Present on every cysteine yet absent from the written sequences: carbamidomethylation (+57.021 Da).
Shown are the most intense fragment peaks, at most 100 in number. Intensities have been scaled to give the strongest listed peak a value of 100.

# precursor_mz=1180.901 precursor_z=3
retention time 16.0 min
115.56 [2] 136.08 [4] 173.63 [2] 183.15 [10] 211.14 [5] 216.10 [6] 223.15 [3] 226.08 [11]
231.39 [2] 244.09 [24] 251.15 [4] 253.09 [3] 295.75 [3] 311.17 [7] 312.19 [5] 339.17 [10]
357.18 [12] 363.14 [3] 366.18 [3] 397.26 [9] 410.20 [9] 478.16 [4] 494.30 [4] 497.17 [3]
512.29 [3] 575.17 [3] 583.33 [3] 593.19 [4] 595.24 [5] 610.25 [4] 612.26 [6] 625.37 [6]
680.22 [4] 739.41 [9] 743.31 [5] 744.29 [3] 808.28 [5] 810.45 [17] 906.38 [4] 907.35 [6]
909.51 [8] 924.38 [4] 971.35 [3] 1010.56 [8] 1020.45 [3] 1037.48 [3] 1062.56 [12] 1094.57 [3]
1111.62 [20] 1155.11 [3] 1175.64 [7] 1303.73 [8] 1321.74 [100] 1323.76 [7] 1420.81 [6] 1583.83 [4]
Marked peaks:
mz,ion
136.08,imm(Y)
183.15,internal-PI-CO
211.14,internal-PI
216.10,a2
223.15,internal-HI-CO
226.08,b2-H2O
244.09,b2
251.15,internal-HI
253.09,internal-DH
312.19,internal-PIT
339.17,b3-H2O
357.18,b3
363.14,internal-SQM[+15.9949]
366.18,internal-LDH
397.26,y3
410.20,b4-H2O
478.16,internal-SQM[+15.9949]D
497.17,internal-SDMY
512.29,y4
612.26,b6-H2O
625.37,y5
739.41,y6
743.31,b7-H2O
744.29,b7-NH3
810.45,y7
906.38,b8-H2O
907.35,b8-NH3
909.51,y8
924.38,b8
1010.56,y9
1020.45,b9-NH3
1094.57,y10-NH3
1111.62,y10
1303.73,y12-H2O
1321.74,y12
1420.81,y13
Call: ENLASDMYLISQM[+15.9949]DSDQYVPITTVANLDHIK (prob. 0.90)
Formula: C153H242N38O54S2 | Calculated monoisotopic mass: 3539.6800 Da | Share of listed intensity explained: 80% | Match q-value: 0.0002 | Residues whose order the peaks leave open: E1-N2, A4-Y8, L9-Y18, P20-I21, H29-K31

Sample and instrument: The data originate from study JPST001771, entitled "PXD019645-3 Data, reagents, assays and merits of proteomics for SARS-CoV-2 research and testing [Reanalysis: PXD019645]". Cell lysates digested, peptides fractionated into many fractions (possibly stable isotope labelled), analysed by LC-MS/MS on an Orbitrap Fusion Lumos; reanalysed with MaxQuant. Conditions of this sample: material: cells. The peptides result from digestion with trypsin. The instrument used was Orbitrap Fusion Lumos.